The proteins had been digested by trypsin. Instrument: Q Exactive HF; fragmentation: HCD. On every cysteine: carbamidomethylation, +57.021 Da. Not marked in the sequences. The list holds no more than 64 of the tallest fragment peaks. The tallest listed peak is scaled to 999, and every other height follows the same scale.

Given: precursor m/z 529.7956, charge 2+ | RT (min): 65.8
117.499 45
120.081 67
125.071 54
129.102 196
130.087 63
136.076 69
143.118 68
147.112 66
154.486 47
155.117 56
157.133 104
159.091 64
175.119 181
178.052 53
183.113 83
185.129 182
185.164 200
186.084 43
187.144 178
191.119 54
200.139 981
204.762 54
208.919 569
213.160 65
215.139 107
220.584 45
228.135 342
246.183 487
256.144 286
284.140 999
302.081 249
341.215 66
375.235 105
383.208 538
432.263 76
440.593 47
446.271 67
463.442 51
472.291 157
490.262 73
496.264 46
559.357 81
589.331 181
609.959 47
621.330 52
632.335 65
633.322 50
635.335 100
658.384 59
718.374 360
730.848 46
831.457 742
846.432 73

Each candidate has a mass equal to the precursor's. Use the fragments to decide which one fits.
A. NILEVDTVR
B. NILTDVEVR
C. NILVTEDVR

Answer: A (NILEVDTVR). Matched b and y fragment ions: 8 for A, 5 for B and 5 for C.

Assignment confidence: very strong
Ions assigned:
  175.119 y1
  200.139 a2
  228.135 b2
  341.215 b3
  375.235 y3
  490.262 y4
  589.331 y5
  718.374 y6
  831.457 y7